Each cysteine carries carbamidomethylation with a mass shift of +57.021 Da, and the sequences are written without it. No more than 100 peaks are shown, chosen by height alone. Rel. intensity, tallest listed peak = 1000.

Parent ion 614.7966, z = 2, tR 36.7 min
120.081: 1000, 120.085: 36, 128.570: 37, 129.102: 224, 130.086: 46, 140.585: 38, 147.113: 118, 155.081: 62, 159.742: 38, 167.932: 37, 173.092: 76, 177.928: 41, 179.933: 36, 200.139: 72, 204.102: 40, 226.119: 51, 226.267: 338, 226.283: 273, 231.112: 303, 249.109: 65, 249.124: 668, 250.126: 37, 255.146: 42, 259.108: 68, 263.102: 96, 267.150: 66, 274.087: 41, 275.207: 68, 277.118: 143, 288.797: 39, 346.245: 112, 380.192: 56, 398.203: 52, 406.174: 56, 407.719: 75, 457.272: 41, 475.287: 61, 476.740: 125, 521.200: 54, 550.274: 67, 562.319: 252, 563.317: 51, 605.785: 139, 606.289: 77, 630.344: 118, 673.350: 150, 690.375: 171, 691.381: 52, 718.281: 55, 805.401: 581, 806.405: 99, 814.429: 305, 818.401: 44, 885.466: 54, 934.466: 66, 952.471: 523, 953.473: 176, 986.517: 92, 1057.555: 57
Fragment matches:
- y1, 147.113
- y2, 275.207
- y3, 346.245
- y4, 475.287
- y5, 562.319
- y6, 690.375
- y7, 805.401
- y8, 952.471
- y8^2, 476.740
- y9^2, 550.274
- b2, 277.118
- y1-H2O, 129.102
- y1-NH3, 130.086
- y4-H2O, 457.272
- y6-NH3, 673.350
- y8-H2O, 934.466
- b2-H2O, 259.108
- b3-H2O, 406.174
- b4-H2O, 521.200
- a2, 249.124
- p-H2O^2, 605.785
- internal-AK, 200.139
- internal-FD, 263.102
- immonium F, 120.081
- a2+i, 250.126
- p-H2O^2+i, 606.289
- y6+i, 691.381
- y7+i, 806.405
- y8+i, 953.473
Matches: {"EFFDQSEAKK": 0.99}
Theoretical neutral mass: 1227.5772 Da; Precursor error: +1.2 ppm; Explained intensity: 67%; Backbone bonds with an ion: 9 of 9; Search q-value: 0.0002; Residues whose order the peaks leave open: none

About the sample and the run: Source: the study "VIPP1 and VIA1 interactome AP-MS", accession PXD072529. Species in the dataset: Synechocystis sp. PCC 6803 and Chlamydomonas reinhardtii. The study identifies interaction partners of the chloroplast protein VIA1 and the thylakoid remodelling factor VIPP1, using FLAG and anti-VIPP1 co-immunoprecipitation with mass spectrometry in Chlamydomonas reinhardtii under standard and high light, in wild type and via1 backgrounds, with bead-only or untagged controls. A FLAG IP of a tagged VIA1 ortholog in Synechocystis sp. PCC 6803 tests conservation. Recorded for this sample: extract: co-immunoprecipitation eluate, in-gel trypsin digest. Cleavage enzyme: trypsin. Fragment ions were generated by HCD.